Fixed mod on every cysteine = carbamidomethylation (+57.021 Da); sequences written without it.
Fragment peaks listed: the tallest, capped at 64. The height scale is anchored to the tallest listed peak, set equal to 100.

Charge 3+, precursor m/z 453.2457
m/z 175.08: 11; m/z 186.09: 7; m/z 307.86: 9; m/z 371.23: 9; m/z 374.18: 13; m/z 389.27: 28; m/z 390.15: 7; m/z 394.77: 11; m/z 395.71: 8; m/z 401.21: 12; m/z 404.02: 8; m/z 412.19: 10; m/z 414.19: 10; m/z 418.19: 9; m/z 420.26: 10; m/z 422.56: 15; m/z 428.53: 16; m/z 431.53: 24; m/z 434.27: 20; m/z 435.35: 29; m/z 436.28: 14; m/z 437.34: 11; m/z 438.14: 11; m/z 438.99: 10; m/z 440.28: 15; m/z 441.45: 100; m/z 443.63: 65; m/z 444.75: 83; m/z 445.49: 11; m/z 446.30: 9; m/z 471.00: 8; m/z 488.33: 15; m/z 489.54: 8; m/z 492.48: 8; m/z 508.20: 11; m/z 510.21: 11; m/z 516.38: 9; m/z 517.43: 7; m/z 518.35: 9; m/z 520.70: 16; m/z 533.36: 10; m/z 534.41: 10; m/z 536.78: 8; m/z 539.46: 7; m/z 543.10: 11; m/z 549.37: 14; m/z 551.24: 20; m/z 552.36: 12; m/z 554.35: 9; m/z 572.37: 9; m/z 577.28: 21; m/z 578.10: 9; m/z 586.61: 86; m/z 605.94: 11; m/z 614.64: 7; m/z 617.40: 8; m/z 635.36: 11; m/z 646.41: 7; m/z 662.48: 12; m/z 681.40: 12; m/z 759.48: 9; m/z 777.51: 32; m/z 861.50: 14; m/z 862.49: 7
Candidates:
  QELEQIEVELK, probability 0.90
Intensity explained: 6%
Bonds covered: 3 of 10
Protein: Girdin (Ccdc88a, Q5SNZ0)
Location: 279-289
Species: Mus musculus
Observed mass: 1356.715 Da
Peak assignments: 389.27 y3, 488.33 y4, 617.40 y5, 371.23 b3 or b6++, 390.15 y3 iso1

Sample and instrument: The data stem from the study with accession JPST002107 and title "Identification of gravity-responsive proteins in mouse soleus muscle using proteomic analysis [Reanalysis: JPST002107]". The material is from Mus musculus. Experimental condition: strain: C57BL/6J; material: soleus muscle; treatment: hypergravity. The protease used was trypsin. Acquisition was done on LTQ Orbitrap Elite. Expect fragment mass errors of up to 0.5 m/z.